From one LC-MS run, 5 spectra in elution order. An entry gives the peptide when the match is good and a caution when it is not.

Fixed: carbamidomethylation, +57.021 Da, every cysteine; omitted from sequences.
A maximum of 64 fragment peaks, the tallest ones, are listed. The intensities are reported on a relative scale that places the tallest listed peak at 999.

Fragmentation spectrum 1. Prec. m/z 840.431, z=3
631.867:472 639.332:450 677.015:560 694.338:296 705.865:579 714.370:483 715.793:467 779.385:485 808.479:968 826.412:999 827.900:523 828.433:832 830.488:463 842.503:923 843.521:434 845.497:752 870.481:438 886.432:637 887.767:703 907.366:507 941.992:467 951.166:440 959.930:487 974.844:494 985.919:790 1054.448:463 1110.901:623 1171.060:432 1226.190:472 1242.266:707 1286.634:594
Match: unidentified
Neutral mass: 2518.271 Da

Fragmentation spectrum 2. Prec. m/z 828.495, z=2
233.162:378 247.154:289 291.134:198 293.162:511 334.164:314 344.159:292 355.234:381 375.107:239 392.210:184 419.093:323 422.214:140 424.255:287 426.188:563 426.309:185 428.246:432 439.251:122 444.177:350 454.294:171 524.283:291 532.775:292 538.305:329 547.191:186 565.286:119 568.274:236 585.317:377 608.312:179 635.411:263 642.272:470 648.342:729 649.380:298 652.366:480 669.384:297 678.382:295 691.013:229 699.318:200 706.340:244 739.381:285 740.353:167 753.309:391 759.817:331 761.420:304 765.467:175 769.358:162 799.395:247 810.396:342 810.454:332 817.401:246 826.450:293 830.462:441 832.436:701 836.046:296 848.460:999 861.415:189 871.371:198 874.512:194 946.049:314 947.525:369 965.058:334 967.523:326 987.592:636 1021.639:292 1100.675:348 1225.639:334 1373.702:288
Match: QSLGGLLILLPQTFR
Assignment confidence: more likely than not
Neutral mass: 1654.975 Da
Peaks accounted for:
426.19,b5-NH3
648.34,y5
652.37,b7-NH3
669.38,b7
761.42,y6
874.51,y7
987.59,y8
1100.68,y9

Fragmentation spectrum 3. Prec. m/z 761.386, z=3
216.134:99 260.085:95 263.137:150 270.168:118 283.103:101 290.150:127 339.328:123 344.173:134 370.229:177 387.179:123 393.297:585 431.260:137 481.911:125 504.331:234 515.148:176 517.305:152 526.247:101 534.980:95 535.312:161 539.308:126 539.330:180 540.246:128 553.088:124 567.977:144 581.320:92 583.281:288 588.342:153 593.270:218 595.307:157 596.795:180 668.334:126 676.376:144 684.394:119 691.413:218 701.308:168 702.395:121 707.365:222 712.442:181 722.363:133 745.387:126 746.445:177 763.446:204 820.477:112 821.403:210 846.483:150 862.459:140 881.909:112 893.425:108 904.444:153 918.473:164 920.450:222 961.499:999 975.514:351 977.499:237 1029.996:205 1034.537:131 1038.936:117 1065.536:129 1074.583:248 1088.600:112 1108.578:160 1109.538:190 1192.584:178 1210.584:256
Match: none found
Neutral mass: 2281.136 Da

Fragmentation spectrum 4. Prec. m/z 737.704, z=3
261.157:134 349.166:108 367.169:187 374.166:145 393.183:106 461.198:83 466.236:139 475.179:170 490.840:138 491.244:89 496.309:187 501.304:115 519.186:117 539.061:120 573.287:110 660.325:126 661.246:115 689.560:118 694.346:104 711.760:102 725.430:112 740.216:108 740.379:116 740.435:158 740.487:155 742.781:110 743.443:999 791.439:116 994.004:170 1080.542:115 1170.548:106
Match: no peptide assigned
Neutral mass: 2210.090 Da

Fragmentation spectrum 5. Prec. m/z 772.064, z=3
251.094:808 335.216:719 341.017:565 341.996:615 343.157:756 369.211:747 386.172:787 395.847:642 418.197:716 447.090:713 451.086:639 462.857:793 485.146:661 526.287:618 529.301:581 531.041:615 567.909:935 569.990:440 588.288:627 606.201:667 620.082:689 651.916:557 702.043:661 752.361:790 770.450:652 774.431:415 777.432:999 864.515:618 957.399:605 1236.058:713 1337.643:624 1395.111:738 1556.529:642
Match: unidentified
Neutral mass: 2313.170 Da

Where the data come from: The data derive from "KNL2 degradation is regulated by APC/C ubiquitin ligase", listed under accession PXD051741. Species: Arabidopsis thaliana. Sample conditions: extract: IgG bead affinity purification, in-gel tryptic digest. Digest: trypsin. MS/MS acquired on maXis.